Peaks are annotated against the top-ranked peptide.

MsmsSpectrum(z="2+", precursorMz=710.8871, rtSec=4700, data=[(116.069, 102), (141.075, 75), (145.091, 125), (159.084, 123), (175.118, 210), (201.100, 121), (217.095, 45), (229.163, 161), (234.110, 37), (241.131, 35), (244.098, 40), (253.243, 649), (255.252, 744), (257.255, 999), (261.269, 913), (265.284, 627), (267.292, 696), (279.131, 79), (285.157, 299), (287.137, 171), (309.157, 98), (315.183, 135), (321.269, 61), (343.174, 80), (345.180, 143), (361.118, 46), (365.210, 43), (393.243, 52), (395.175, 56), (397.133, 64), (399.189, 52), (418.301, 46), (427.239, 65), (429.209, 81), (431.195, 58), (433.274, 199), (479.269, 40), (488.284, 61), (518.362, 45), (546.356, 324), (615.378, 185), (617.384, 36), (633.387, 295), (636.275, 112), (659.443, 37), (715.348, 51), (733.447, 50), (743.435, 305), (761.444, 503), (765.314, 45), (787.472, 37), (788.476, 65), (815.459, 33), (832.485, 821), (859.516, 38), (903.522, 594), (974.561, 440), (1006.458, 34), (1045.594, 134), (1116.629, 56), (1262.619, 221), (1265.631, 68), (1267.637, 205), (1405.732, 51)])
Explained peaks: {"234.11": "y_2", "433.27": "b_1", "546.36": "b_2", "633.39": "b_3", "761.44": "b_4", "832.49": "b_5", "903.52": "b_6", "974.56": "b_7", "1045.59": "b_8", "1116.63": "b_9", "287.14": "y_3-H2O", "429.21": "y_5-H2O", "615.38": "b_3-H2O", "743.44": "b_4-H2O", "815.46": "b_5-NH3", "518.36": "a_2", "733.45": "a_4", "285.16": "AAAA internal"}
Peptide: [TMTpro]-QLSQAAAAAATN 0.99
Calculated monoisotopic mass: 1419.7642 Da; Intensity explained: 37%; Bond coverage: 10 of 11; Specificity: one end was not made by the enzyme; Order taken from the database: T11-N12

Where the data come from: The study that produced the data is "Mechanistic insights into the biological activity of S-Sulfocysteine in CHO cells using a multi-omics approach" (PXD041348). The biological material was derived from Cricetulus griseus. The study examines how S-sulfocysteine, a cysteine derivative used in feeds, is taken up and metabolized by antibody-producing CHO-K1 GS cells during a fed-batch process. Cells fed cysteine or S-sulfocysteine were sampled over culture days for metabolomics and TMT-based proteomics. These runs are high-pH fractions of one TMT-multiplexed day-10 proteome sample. Experimental condition: run type: fraction series; strain: CHO-K1 GS; material: cells; extract: tryptic peptides, high pH reversed-phase fraction; fraction: fraction 2. The digestion used trypsin. Acquired on timsTOF Pro.